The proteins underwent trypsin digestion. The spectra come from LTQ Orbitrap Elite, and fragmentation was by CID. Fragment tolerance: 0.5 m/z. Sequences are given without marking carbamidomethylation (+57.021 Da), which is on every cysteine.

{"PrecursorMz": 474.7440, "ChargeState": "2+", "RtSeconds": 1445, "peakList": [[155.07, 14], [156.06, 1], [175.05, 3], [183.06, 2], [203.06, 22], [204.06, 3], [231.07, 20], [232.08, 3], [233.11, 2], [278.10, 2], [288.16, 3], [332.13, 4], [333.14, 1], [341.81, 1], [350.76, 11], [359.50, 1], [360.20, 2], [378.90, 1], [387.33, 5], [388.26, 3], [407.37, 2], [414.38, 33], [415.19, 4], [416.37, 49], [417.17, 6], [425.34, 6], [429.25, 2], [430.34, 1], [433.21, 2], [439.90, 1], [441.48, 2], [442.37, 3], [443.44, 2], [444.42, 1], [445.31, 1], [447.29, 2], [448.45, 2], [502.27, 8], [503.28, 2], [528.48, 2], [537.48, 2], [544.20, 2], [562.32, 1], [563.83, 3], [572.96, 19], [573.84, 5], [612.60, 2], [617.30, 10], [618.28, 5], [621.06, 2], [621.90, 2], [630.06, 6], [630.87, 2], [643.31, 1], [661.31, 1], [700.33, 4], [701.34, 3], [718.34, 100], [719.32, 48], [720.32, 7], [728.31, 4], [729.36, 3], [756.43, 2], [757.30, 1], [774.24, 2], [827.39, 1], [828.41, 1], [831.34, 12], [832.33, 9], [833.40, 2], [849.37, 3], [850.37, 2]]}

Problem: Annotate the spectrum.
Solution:
mz,ion
175.05,y1
288.16,y2
387.33,y3
502.27,y4
617.30,y5
718.34,y6
849.37,y7
425.34,y7 2+
231.07,b2
332.13,b3
700.33,y6-H2O
350.76,y6-H2O 2+
831.34,y7-H2O
416.37,y7-H2O 2+
544.20,b5-H2O
203.06,a2
503.28,y4 13C
618.28,y5 13C
719.32,y6 13C

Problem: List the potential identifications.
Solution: VMTDDVIR
Assignment confidence: 99%
Lower-ranked matches: none found

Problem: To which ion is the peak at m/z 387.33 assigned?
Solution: The ion y3 accounts for m/z 387.33: the last 3 residues (VIR), charge 1+.

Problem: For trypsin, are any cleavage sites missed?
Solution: None present.